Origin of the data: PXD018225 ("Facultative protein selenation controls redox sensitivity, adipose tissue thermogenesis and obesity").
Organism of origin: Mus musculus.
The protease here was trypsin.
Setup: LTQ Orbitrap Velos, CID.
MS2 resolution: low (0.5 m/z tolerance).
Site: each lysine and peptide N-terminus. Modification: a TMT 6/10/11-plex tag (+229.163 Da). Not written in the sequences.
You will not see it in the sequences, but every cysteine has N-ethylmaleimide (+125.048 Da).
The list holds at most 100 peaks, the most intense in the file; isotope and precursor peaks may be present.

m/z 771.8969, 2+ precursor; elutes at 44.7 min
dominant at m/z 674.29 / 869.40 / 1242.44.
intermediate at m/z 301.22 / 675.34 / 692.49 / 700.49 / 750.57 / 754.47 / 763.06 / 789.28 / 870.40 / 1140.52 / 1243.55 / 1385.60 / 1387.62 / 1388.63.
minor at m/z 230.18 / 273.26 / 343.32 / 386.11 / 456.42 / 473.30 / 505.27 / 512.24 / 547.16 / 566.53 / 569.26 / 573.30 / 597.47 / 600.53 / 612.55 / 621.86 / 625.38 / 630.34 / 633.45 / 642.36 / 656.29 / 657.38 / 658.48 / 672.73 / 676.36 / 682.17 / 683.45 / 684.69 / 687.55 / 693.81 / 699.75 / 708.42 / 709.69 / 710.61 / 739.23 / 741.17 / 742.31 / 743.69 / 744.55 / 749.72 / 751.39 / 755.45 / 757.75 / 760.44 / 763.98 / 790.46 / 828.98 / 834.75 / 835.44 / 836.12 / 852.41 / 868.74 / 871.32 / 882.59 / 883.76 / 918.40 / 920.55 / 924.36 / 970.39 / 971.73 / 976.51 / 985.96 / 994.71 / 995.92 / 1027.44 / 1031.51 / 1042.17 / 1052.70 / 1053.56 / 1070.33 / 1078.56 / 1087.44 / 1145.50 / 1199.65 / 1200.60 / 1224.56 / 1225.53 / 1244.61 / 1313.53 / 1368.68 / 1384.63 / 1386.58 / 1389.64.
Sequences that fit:
1. APNLEDTGLCR (0.99)
Formula: C62[13C]4H108N17[15N]O22S
Error: +5.3 ppm
Matched intensity: 58%
Bonds covered: 9 of 10
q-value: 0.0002
Protein: AP-5 complex subunit sigma-1 (Ap5s1, Q9D742)
Position in protein: 12-22
Species: Mus musculus
Order not shown by the fragments: P2-N3
Ions assigned: 674.29: y5, 789.28: y6, 918.40: y7, 1031.51: y8, 1242.44: y10, 621.86: y10^2+, 301.22: b1, 512.24: b3, 625.38: b4, 754.47: b5, 869.40: b6, 970.39: b7, 1027.44: b8, 1140.52: b9, 1368.68: b10, 273.26: a1, 763.06: precursor-18^2+, 675.34: y5 isotope, 755.45: b5 isotope, 790.46: y6 isotope, 870.40: b6 isotope, 1243.55: y10 isotope